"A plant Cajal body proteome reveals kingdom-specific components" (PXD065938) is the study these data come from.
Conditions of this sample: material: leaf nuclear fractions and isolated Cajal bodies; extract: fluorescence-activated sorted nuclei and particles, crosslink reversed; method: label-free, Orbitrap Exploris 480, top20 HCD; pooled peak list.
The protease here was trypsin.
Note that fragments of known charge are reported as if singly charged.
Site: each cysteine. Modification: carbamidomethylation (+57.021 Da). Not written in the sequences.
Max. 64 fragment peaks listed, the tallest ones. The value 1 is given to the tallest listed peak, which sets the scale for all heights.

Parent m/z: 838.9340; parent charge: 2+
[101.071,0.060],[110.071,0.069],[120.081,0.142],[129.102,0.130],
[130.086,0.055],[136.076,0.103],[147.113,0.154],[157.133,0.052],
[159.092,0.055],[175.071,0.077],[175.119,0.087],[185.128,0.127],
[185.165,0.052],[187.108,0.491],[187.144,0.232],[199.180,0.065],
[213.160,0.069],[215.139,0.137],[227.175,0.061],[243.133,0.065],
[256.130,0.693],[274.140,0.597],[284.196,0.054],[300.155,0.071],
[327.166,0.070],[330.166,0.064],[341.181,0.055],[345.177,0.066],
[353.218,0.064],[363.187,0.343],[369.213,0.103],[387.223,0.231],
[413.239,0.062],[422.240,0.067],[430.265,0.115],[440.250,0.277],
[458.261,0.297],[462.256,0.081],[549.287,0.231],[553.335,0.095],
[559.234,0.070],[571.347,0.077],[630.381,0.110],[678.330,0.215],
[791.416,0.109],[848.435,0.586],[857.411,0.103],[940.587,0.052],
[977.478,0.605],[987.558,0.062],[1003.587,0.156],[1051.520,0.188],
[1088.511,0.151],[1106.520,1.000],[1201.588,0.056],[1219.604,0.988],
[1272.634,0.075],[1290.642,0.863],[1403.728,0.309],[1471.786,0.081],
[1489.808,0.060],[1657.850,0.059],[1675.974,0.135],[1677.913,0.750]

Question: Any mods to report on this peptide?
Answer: No, there is none to report.

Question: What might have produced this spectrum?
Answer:
1. SSVLALEEGIESVSEK (very strong, 99%)

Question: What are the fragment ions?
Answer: 147.11 (y1), 363.19 (y3), 462.26 (y4), 549.29 (y5), 678.33 (y6), 791.42 (y7), 848.44 (y8), 977.48 (y9), 1106.52 (y10), 1219.60 (y11), 1290.64 (y12), 1403.73 (y13), 175.07 (b2), 274.14 (b3), 387.22 (b4), 458.26 (b5), 571.35 (b6), 129.10 (y1-H2O), 130.09 (y1-NH3), 345.18 (y3-H2O), 1088.51 (y10-H2O), 1201.59 (y11-H2O), 1272.63 (y12-H2O), 256.13 (b3-H2O), 369.21 (b4-H2O), 440.25 (b5-H2O), 553.34 (b6-H2O), 430.27 (a5), 157.13 (internal-LA-CO), 185.13 (internal-LA), 185.17 (internal-VL-CO), 187.11 (internal-SV), 213.16 (internal-VL), 215.14 (internal-LE-CO), 243.13 (internal-LE), 284.20 (internal-VLA), 300.16 (internal-EGI), 330.17 (internal-IES)